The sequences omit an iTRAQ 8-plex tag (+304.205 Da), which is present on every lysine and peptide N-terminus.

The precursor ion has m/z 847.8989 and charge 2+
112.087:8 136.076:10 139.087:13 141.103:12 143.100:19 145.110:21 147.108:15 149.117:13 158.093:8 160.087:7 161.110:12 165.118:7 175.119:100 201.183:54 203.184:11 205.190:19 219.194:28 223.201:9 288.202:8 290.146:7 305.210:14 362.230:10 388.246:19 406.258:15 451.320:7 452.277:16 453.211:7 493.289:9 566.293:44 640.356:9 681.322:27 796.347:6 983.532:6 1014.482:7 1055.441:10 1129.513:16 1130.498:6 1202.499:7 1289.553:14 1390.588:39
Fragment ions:
y1 +R: 175.119
y2 +D: 290.146
y3 +Y: 453.211
y4 +I: 566.293
y5 +D: 681.322
y6 +D: 796.347
y8 +MQ: 1055.441
y9 +F: 1202.499
y10 +S: 1289.553
b1 +T: 406.258
b2 +S: 493.289
b3 +F: 640.356
b6 +MQD: 1014.482
b7 +D: 1129.513
y1-17: 158.093
Imm-R-17: 112.087
Imm-Y: 136.076
intact tag: 305.210
Hits: {"TSFMQDDIYDR": "99%"}
Mods: only the fixed ones; Formula: C66[13C]7H111N18[15N]O25S; Precursor error: -5.4 ppm; Intensity explained: 48%; Neutral mass: 1693.783 Da; Order not shown by the fragments: M4-Q5

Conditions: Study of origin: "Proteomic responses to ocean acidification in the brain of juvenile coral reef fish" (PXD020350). Sample organism: Acanthochromis polyacanthus. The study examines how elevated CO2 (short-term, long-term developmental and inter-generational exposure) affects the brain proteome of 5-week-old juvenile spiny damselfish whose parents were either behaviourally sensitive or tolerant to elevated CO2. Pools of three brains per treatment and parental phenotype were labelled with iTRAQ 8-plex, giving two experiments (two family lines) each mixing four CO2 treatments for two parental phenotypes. Conditions of this sample: material: whole brain; time: juvenile, 5 weeks old; extract: protein, tryptic peptides, SCX fractionated; mixed channels: control and elevated CO2 (short-term, long-term, inter-generational) for sensitive and tolerant parental phenotypes. The sample was digested using trypsin. For these measurements the instrument was Q Exactive HF.